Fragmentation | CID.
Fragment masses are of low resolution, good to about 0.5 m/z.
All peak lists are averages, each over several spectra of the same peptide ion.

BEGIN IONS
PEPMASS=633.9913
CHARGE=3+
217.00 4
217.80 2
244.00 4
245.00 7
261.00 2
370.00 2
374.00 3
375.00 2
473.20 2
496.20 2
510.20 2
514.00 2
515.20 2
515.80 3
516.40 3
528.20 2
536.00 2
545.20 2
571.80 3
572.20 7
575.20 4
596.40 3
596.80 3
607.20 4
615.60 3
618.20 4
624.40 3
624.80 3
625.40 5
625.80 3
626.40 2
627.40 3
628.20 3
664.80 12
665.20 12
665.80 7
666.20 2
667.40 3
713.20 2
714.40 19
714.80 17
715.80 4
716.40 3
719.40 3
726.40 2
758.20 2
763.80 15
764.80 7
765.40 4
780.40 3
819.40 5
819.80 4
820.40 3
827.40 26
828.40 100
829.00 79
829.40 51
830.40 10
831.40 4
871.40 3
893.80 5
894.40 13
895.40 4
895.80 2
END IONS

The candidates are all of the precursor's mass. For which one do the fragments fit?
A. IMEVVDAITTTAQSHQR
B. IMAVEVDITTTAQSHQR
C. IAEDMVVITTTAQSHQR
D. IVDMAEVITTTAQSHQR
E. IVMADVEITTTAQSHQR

It's A: IMEVVDAITTTAQSHQR.

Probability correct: 99%
Peak labels:
| m/z | ion |
|---|---|
| 827.40 | y7 |
| 571.80 | y10++ |
| 607.20 | y11++ |
| 665.20 | y12++ |
| 714.40 | y13++ |
| 763.80 | y14++ |
| 828.40 | y15++ |
| 894.40 | y16++ |
| 245.00 | b2 |
| 374.00 | b3 |
| 473.20 | b4 |
| 572.20 | b5 |
| 758.20 | b7 |
| 871.40 | b8 |